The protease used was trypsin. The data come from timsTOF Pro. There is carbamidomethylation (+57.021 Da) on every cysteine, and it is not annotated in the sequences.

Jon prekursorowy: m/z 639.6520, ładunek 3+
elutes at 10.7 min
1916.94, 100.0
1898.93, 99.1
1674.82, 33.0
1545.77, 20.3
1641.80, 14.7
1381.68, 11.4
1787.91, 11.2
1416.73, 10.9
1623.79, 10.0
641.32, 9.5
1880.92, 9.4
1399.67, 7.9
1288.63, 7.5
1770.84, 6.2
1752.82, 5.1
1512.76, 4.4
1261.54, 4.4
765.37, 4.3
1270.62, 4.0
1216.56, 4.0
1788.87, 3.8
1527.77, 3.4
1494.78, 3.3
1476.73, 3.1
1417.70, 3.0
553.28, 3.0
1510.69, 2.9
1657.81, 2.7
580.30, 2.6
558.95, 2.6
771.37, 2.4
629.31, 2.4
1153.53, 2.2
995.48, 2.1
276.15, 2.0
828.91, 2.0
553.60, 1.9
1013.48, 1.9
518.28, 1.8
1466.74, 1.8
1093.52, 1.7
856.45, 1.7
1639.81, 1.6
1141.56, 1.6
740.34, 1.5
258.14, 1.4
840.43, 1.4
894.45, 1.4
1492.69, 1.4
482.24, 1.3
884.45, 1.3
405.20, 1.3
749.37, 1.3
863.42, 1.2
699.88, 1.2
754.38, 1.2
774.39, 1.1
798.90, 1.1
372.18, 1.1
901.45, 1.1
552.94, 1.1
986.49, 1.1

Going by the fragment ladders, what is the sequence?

For precursor m/z 639.6520 and charge 3+: neutral mass 1915.934 Da.

y ladder, starting at 19.018 for water plus a proton, read from the C-terminus:
y2 276.15: +257.13 = a gap that fits A + W, or E + K, or R + T (order open)
y3 405.20: +129.05 = E
y4 518.28: +113.08 = L/I
y(n) 1288.63: +770.35 = an unresolved gap
y(n) 1416.73: +128.10 = K
y(n) 1545.77: +129.04 = E
y(n) 1674.82: +129.05 = E
y(n) 1787.91: +113.09 = L/I
Subtracting the last y ion from MH+: 129.03 = E

The b series goes from the N-terminus, and its starting value is a proton (1.007):
b(n) 372.18: +371.17 = an unresolved gap
b(n) 629.31: +257.13 = a gap that fits A + W, or E + K, or R + T (order open)
b(n) 1399.67: +770.36 = an unresolved gap
b(n) 1512.76: +113.09 = L/I
b(n) 1641.80: +129.04 = E
b(n) 1770.84: +129.04 = E
MH+ - H2O - last b ion: 128.09 = K

Reading, N- to C-terminus: ELEEK<770.36>LEEK (unresolved stretches are given as masses). Leu and Ile weigh the same, so both are written L.

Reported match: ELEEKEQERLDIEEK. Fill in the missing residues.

770.36 = EQERLD (calculated 770.356)
Total: 1915.937 Da calculated, 1915.934 Da from the precursor.

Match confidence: high
Peak assignments: 258.14 y2-H2O+; 276.15 y2+; 372.18 b3+; 405.20 y3+; 518.28 y4+; 558.95 y13+++; 580.30 y9++; 629.31 b5+; 699.88 y11-H2O++; 740.34 b6-H2O+; 828.91 y13-H2O++; 894.45 y14++; 1153.53 b9-H2O+; 1270.62 y10-H2O+; 1288.63 y10+; 1381.68 b11-H2O+; 1399.67 b11+; 1416.73 y11+; 1512.76 b12+; 1527.77 y12-H2O+; 1545.77 y12+; 1623.79 b13-H2O+; 1641.80 b13+; 1657.81 y13-NH3+; 1674.82 y13+; 1752.82 b14-H2O+; 1770.84 b14+; 1787.91 y14+; 1916.94 precursor+